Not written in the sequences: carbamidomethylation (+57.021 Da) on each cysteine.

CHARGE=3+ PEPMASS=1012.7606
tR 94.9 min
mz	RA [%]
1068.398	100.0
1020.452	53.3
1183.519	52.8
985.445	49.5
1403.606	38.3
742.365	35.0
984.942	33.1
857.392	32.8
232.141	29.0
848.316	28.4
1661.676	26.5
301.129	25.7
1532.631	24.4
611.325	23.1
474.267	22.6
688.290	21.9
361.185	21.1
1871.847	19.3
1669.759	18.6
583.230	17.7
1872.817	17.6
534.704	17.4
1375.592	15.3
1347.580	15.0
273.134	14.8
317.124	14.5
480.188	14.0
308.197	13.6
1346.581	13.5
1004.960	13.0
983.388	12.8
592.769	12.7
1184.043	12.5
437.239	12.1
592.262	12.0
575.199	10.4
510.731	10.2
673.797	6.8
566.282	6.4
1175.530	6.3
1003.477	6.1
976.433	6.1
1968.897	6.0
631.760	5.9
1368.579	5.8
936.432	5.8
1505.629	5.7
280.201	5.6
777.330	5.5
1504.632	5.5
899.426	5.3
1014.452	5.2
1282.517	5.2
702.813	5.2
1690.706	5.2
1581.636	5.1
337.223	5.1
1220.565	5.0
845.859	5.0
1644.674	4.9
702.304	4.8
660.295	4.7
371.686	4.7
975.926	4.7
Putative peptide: HYGGCLCYGPPIEEGYYYDMHLEGR
Estimated probability: 99%
Chemical formula: C135H186N34O41S3; Precursor mass error: -2.5 ppm; Explained intensity: 84%; Source protein: threonine--tRNA ligase (NEMVEDRAFT_v1g219591, A7SYN6); Residues: 4-28; Residues whose order the peaks leave open: H1-Y2, G3-C5, Y8-G9, G24-R25
Explained peaks:
mz,ion
1068.398,b9
1020.452,y8
1183.519,y9
985.445,y16²⁺+i
1403.606,y11
742.365,y6
984.942,y16²⁺
857.392,y7
232.141,y2
848.316,b7
1661.676,y13
301.129,b2
1532.631,y12
611.325,y5
474.267,y4
688.290,b6
361.185,y3
1871.847,y15
583.230,b10²⁺
534.704,b9²⁺
1375.592,b12
1347.580,y10+i
273.134,a2
308.197,int(PPI)
1346.581,y10
592.769,y9²⁺+i
437.239,int(PPIE)
592.262,y9²⁺
575.199,b5
510.731,y8²⁺
673.797,y10²⁺
566.282,int(PPIEE)
976.433,y16-NH3²⁺
1968.897,y16
631.760,b11²⁺
1368.579,y23²⁺
1505.629,b13+i
1504.632,b13
1690.706,b15
845.859,b15²⁺
1644.674,y13-NH3
702.304,y11²⁺
660.295,a6
371.686,y6²⁺
975.926,y16-H2O²⁺

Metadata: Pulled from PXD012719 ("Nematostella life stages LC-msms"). Sample from Nematostella vectensis. Proteins were digested with trypsin. Spectra were acquired by HCD fragmentation; the instrument was Q Exactive.